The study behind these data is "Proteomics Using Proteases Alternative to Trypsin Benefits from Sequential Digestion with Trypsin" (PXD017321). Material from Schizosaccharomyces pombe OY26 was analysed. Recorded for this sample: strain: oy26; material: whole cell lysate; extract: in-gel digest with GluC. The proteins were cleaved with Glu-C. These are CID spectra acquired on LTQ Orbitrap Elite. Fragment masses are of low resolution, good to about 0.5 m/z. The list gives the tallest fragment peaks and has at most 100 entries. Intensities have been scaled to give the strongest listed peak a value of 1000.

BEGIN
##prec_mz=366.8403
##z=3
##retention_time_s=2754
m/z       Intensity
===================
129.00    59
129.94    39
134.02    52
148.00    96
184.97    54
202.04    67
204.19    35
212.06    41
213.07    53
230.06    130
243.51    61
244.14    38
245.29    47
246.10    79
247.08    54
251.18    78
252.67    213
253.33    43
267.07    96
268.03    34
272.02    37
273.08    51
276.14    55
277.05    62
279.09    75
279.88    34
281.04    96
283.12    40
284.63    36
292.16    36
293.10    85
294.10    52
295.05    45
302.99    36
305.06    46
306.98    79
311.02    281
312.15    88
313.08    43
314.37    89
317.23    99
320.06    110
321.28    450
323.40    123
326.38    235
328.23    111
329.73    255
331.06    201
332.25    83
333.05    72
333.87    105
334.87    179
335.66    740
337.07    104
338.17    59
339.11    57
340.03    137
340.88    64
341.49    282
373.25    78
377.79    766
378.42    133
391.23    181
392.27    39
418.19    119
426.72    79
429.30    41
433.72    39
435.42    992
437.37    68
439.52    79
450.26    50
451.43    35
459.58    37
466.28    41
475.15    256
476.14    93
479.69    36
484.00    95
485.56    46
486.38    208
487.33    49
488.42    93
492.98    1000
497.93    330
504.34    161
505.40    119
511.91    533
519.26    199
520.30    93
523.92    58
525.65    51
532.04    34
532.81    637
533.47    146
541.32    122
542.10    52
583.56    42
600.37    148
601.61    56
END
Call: NDDLHLDKE (99%)
Formula: C45H71N13O19
Mass error: +0.1 ppm
Bonds covered: 8 of 8
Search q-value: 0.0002
Organism: Schizosaccharomyces pombe
Fragment ions:
y1	148.00
b2	230.06
y4++	252.67
y2	276.14
a3	317.23
y5++	321.28
y6++	377.79
y3	391.23
y3 13C	392.27
y7++	435.42
y8++	492.98
y4	504.34